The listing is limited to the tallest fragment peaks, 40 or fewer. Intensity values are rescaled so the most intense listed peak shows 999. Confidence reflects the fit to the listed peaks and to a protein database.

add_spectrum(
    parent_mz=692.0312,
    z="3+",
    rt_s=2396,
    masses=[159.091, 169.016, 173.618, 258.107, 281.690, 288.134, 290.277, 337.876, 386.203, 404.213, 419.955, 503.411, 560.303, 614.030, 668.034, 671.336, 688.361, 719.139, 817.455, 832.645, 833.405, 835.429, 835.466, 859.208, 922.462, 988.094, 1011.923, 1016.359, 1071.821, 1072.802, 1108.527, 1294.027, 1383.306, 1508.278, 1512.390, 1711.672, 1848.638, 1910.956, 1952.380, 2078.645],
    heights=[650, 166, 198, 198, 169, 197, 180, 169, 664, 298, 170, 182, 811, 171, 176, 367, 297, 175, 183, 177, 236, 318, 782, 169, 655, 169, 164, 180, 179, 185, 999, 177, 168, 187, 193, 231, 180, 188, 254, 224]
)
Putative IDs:
  EQKPLGSIIGESFQGVQEK (confidence 0.90)
Calculated mass: 2073.0742 Da
Precursor mass error: -1.2 ppm
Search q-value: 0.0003
Observed mass: 2073.072 Da
Stretches of unproven order: E1-Q2, P4-I9, G10-E11, G15-V16, Q17-K19
Peak labels: 258.107 b2; 386.203 b3; 404.213 y3; 560.303 y5; 671.336 y6-NH3; 688.361 y6; 835.429 y7; 835.466 b8-H2O; 922.462 y8; 1108.527 y10; 1910.956 b18-NH3

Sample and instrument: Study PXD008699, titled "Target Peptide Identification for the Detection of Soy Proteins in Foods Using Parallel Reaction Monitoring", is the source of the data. Organism(s): Glycine max. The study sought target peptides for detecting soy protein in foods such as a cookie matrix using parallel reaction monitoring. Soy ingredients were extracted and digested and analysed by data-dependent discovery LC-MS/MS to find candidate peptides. Recorded for this sample: material: seed (soy ingredient); extract: Tris-HCl urea DTT PVPP buffer, tryptic digest. The protease used was trypsin. MS/MS on Q Exactive, fragmentation by HCD.